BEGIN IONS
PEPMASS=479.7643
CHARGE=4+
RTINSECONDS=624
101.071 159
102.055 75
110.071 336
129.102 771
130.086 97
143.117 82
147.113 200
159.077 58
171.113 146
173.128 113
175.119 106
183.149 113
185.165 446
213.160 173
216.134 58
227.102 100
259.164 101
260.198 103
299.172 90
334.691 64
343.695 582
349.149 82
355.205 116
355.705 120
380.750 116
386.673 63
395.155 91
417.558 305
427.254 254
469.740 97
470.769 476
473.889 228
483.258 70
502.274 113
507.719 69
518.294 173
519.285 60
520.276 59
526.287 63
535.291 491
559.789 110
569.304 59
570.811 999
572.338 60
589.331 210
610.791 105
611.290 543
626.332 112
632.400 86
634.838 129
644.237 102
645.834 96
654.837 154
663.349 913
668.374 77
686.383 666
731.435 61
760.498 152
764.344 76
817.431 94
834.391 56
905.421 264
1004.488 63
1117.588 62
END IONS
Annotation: {"y1": 147.113, "y5": 518.294, "y6": 589.331, "y7": 686.383, "y7++": 343.695, "b2": 213.160, "y1-H2O": 129.102, "y1-NH3": 130.086, "y7-H2O": 668.374, "y7-H2O++": 334.691, "y10-H2O++": 520.276, "a2": 185.165, "int(PAGEK)": 483.258, "imm(E)": 102.055}
Assignment: IVASTTTKGEEIPAGEKGK
Reliability: strong, 90%
Not ruled out: n/a
Formula: C82H142N22O30
Monoisotopic mass: 1915.0262 Da
Bonds covered: 5 of 18
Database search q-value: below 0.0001
Order not shown by the fragments: I1-V2, A3-I12, G15-G18

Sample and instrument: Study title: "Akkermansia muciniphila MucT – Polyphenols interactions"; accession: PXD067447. The biological material was derived from Akkermansia muciniphila ATCC BAA-835. Conditions of this sample: strain: MucT (ATCC BAA-835); material: cells; medium: basal medium; treatment: vehicle control; time: 21 h. Proteins were subjected to digestion with trypsin. MS2 spectra: HCD, acquired on Orbitrap Exploris 480.